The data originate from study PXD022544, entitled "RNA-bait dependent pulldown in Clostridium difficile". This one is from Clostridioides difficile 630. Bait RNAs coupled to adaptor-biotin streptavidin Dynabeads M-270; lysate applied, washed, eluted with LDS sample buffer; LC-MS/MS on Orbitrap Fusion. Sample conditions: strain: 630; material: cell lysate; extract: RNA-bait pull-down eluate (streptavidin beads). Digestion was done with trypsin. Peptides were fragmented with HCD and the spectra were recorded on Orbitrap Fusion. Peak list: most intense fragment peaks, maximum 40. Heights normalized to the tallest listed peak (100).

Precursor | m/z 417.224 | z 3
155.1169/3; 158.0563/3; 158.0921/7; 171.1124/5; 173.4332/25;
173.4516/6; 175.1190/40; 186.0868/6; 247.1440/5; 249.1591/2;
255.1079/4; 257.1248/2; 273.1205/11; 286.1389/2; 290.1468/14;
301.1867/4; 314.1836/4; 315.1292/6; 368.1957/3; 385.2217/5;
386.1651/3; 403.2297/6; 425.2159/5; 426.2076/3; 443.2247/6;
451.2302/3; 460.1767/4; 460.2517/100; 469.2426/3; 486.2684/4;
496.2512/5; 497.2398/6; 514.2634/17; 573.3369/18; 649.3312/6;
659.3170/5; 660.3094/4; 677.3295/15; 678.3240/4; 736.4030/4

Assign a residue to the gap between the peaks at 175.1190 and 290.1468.
For a gap of 115.0278, the match is aspartate (D), with residue mass 115.0269.

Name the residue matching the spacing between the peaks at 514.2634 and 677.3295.
gap=163.0661; residue=tyrosine (Y); residue mass=163.0633

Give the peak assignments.
175.1190 = y1, 290.1468 = y2, 403.2297 = y3, 460.2517 = y4, 573.3369 = y5, 736.4030 = y6, 314.1836 = b3, 385.2217 = b4, 514.2634 = b5, 677.3295 = b6, 158.0921 = y1-NH3, 273.1205 = y2-NH3, 443.2247 = y4-NH3, 368.1957 = b4-NH3, 496.2512 = b5-H2O, 497.2398 = b5-NH3, 659.3170 = b6-H2O, 660.3094 = b6-NH3, 486.2684 = a5, 649.3312 = a6, 171.1124 = int(IG), 186.0868 = int(AN), 257.1248 = int(ANA), 286.1389 = int(GLD), 315.1292 = int(NAE), 386.1651 = int(ANAE)

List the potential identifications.
1. KANAEYIGLDR - 99%

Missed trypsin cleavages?
The chain stayed uncut after K1, which makes 1.

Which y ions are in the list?
y1, y2, y3, y4, y5 and y6.

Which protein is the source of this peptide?
Carbon monoxide dehydrogenase (cooS, Q18CR1), residues 360 to 370.